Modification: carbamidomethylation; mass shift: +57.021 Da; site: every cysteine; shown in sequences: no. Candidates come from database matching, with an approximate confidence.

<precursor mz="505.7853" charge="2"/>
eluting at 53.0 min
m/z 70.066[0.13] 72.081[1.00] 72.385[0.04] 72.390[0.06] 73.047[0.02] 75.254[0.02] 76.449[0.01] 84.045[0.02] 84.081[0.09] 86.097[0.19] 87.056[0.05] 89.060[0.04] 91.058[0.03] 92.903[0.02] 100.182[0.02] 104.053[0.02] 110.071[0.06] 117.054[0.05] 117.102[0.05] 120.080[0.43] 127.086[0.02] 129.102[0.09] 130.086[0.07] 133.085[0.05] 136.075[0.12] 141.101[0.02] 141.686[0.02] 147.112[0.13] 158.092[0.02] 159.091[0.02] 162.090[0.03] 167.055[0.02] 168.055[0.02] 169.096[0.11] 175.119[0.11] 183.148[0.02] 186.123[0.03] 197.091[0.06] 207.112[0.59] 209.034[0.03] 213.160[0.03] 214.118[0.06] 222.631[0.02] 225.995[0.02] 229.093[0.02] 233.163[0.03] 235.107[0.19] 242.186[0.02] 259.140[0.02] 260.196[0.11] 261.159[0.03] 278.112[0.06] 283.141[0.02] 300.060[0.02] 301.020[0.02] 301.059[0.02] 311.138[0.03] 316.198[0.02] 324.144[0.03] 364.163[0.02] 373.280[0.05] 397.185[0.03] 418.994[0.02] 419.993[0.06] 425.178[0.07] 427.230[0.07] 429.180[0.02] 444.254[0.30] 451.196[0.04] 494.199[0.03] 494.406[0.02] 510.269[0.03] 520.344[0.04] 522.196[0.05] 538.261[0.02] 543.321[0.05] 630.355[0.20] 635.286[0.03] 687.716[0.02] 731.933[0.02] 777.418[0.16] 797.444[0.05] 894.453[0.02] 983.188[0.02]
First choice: VNGGYFILK
How sure: 99%
Molecular formula: C49H75N11O12
Error: -3.6 ppm
Bond coverage: 5 of 8
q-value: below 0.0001
Neutral mass: 1009.556 Da
Annotation: 72.081 (immonium V) | 84.081 (immonium K-NH3) | 86.097 (immonium L/I) | 87.056 (immonium N) | 120.080 (immonium F) | 129.102 (y1-H2O) | 130.086 (y1-NH3) | 136.075 (immonium Y) | 147.112 (y1) | 186.123 (a2) | 197.091 (b2-NH3) | 214.118 (b2) | 229.093 (int(NGG)) | 242.186 (y2-H2O) | 260.196 (y2) | 278.112 (int(GGY)) | 373.280 (y3) | 425.178 (int(GGYF)) | 520.344 (y4) | 797.444 (y7)

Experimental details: The sample material stems from Nitrospira moscoviensis. The sample: run type: fraction series; strain: M-1; genome: NZ_CP011801.1; material: cells; medium: NOB mineral salts medium with nitrite; setting: membrane bioreactor, steady state; extract: soluble protein fraction, high pH reversed-phase fractionated; fraction: high pH fraction 8. Protein digestion was performed with trypsin. The instrument in this experiment was Q Exactive.